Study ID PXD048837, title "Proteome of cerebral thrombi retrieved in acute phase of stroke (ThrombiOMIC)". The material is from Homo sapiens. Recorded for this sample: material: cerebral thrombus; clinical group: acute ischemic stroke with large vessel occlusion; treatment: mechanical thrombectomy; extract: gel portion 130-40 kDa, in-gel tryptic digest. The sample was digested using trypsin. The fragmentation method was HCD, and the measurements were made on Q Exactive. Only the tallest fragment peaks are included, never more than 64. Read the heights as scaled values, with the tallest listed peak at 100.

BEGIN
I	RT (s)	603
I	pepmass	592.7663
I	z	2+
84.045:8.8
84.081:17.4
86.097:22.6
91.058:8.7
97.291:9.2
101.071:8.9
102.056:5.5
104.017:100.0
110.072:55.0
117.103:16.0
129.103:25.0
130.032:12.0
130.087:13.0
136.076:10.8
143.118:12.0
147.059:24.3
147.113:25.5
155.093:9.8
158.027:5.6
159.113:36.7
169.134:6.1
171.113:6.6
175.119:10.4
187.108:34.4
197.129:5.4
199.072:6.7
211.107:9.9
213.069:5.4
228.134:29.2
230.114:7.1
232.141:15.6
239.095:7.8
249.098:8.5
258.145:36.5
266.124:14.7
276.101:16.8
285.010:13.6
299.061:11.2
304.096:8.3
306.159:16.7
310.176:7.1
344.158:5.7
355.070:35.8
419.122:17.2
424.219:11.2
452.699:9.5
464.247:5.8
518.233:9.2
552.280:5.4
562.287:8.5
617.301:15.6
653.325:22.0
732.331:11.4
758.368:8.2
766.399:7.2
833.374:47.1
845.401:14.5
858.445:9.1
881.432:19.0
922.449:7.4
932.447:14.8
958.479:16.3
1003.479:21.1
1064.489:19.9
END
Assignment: C[Propionamide]EDITQNYK
Conf.: 99%
Also possible: none close
Precursor mass error: +0.1 ppm | Backbone bonds with an ion: 7 of 8 | Species: Homo sapiens | Neutral mass: 1183.518 Da | Residues whose order the peaks leave open: C1-E2
Matched peaks: 147.113 is y1, 310.176 is y2, 424.219 is y3, 552.280 is y4, 653.325 is y5, 881.432 is y7, 304.096 is b2, 419.122 is b3, 129.103 is y1-H2O, 130.087 is y1-NH3, 147.059 is a1, 276.101 is a2, 344.158 is int(TQN), 84.045 is imm. E-H2O, 84.081 is imm. K-NH3, 86.097 is imm. L/I, 101.071 is imm. Q, 102.056 is imm. E, 136.076 is imm. Y